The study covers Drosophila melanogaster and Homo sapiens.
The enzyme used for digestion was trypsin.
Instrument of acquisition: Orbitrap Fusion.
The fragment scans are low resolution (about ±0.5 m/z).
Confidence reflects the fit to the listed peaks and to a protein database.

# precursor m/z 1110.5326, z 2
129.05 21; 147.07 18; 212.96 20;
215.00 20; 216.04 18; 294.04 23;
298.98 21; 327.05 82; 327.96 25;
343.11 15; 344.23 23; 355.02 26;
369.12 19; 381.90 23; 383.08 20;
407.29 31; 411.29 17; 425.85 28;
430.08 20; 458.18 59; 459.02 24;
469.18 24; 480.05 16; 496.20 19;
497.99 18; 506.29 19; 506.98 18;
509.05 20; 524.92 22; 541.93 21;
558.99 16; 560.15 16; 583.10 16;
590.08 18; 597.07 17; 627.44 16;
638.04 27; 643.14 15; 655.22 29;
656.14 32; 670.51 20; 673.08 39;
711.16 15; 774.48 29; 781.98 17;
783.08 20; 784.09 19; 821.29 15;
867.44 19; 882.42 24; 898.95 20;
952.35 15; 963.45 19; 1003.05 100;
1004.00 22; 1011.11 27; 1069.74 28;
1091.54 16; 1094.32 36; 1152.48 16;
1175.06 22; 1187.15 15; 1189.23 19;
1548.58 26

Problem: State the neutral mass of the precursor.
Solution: With 1.00728 as the proton mass, (m/z − 1.00728) × 2 = 2219.051 Da.

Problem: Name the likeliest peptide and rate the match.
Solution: NTPDNMPAGEVMNTLEVIFK
P(correct): 99%

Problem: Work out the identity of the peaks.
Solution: y1-H2O (129.05); y1 (147.07); y2 (294.04); y3 (407.29); y4 (506.29); b5-NH3 (524.92); b5 (541.93); b6-H2O (655.22); b6-NH3 (656.14); b6 (673.08); y14^2 (774.48); y8 (963.45); y18^2 (1003.05); y9 (1094.32)

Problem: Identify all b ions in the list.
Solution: b5 and b6.

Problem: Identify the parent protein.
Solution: LD21615p (Dmel\CG2875, Q9W4R1, Drosophila melanogaster), residues 48 to 67.

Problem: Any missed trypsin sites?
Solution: No missed cleavages.